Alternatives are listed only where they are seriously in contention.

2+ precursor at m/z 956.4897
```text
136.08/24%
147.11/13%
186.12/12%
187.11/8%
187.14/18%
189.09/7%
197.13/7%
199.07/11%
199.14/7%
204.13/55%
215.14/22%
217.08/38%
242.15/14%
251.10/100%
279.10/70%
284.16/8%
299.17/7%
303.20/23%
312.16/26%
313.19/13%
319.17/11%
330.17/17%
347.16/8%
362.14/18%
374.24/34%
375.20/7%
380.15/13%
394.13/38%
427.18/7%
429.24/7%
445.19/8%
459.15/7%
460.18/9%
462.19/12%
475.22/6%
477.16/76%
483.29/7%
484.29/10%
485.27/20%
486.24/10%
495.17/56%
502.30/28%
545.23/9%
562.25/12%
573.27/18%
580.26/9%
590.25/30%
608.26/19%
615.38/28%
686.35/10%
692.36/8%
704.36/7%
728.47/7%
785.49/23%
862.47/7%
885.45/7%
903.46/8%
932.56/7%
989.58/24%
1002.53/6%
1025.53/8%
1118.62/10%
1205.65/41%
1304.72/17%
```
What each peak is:
imm. Y: 136.08
y1: 147.11
y2-H2O: 186.12
y2-NH3: 187.11
internal TL-CO: 187.14
internal DT-CO: 189.09
internal TL-H2O: 197.13
internal DT-H2O: 199.07
y2: 204.13
internal TL: 215.14
internal DT: 217.08
internal LQ: 242.15
a2: 251.10
b2: 279.10
internal QAV: 299.17
y3: 303.20
internal DTL-H2O: 312.16
internal LQA: 313.19
internal DTL: 330.17
internal YDT-H2O: 362.14
y4: 374.24
internal GFGL: 375.20
internal YDT: 380.15
b3: 394.13
internal DTLV: 429.24
b4-H2O: 477.16
y5-NH3: 485.27
b4: 495.17
y5: 502.30
a5: 580.26
b5-H2O: 590.25
b5: 608.26
y6: 615.38
y7: 728.47
y8: 785.49
y9: 932.56
y10: 989.58
y11: 1118.62
y12: 1205.65
y13: 1304.72
Possible identities: {"DYDTLVSEGFGLLQAVGK": "50%", "DYDTIVSEGFGLLQAVGK": "50%"}
These differ only by I and L, which have the same mass.
Precursor neutral mass: 1910.965 Da

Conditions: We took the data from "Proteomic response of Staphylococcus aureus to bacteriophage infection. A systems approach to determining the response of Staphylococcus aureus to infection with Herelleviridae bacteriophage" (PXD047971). Sampled organism(s): Staphylococcus aureus. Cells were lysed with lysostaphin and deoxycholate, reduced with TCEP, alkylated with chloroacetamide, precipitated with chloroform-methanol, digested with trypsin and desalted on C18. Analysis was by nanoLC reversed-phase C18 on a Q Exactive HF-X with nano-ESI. The sample: strain: SA191REV (sequence type 239); material: cells; medium: LB. Digestion of the proteins employed trypsin.